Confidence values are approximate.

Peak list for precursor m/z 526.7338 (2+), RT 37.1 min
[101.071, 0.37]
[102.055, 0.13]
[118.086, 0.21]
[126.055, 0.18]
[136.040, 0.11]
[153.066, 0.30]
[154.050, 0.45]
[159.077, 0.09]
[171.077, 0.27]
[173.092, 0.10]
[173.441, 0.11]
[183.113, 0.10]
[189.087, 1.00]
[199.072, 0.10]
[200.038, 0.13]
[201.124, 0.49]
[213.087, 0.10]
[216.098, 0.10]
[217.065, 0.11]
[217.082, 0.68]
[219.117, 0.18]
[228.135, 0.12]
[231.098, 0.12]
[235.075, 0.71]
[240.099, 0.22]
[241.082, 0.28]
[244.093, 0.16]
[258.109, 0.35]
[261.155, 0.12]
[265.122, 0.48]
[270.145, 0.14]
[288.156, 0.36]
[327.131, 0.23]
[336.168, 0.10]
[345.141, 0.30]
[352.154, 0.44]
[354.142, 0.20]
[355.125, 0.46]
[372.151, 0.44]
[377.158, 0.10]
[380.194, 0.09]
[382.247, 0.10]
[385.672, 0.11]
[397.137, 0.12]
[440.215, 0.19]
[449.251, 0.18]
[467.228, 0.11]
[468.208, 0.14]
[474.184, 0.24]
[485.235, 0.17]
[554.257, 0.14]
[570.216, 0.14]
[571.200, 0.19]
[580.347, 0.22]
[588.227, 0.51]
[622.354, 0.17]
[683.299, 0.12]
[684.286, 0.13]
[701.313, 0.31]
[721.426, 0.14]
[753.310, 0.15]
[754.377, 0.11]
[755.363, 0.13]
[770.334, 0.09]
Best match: SEQENISM[+15.9949]V, 99%
Mods: oxidation on M8
Calculated mass: 1051.4492 Da
Error: +3.7 ppm
Bond coverage: 7 of 8
Observed mass: 1051.453 Da
Residues the ladder does not order: S1-E2
What each peak is:
118.086	y1
265.122	y2
352.154	y3
217.082	b2
345.141	b3
474.184	b4
588.227	b5
701.313	b6
201.124	y2-64
288.156	y3-64
199.072	b2-18
327.131	b3-18
570.216	b5-18
571.200	b5-17
683.299	b6-18
684.286	b6-17
770.334	b7-18
189.087	a2
354.142	int(QEN-18)
372.151	int(QEN)
485.235	int(QENI)
101.071	imm(Q)
102.055	imm(E)

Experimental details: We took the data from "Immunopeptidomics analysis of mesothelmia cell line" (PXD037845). The material is from Homo sapiens. Enzyme field: none; sample not digested. What were the spectra measured on? Orbitrap Fusion.